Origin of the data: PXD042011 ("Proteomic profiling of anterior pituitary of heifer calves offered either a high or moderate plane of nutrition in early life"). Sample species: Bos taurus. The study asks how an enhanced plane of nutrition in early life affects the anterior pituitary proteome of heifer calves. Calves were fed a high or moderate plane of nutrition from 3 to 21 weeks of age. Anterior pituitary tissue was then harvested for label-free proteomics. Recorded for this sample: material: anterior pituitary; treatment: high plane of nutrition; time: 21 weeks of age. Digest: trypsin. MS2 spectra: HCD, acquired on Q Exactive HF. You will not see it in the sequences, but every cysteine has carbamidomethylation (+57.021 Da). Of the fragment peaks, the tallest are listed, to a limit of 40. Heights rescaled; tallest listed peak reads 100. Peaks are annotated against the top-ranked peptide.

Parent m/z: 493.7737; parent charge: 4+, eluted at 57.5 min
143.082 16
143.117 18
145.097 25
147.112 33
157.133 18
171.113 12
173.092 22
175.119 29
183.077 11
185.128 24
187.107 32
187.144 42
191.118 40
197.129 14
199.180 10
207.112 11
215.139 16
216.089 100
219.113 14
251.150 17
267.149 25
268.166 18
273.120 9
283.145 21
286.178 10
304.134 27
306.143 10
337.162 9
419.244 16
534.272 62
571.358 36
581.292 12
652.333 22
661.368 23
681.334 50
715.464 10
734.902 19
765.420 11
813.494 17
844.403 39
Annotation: 145.097 a2, 173.092 b2, 175.119 y1, 268.166 b3-H2O, 273.120 int(NSA), 286.178 b3, 571.358 y5, 661.368 y12 2+, 734.902 y13 2+, 813.494 y7
Sequence: ATLAFFNSAVHNKPSLVR
Match confidence: 0.90
Formula: C90H142N26O24
Theoretical neutral mass: 1971.0690 Da
Precursor error: -1.7 ppm
Matched intensity: 22%
Bonds covered: 7 of 17
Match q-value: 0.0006
Protein's organism: Bos taurus
Precursor neutral mass: 1971.066 Da